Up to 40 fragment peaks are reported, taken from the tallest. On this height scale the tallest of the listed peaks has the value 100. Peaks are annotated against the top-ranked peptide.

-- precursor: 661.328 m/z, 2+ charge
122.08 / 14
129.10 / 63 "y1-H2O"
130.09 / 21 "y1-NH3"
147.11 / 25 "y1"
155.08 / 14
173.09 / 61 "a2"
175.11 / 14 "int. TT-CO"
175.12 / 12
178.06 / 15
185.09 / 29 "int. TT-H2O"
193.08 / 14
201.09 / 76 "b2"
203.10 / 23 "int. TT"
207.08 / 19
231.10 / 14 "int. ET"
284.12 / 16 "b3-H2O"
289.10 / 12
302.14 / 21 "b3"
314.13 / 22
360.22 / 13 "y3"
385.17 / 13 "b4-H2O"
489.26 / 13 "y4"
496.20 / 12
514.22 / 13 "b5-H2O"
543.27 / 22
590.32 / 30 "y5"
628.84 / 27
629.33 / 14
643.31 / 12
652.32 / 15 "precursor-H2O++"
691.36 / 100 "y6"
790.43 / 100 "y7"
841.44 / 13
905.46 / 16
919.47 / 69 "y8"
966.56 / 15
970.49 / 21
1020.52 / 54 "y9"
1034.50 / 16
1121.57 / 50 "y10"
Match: AETTEVTTENVK
Confidence in the match: 99%
Modifications: none
Molecular formula: C54H92N14O24
Theoretical neutral mass: 1320.6409 Da
Explained intensity: 74%
Cleavages seen: 9 of 11
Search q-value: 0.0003
Order not fixed by the main ion series: A1-E2, N10-V11

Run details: Digested with trypsin. Fragmented by HCD.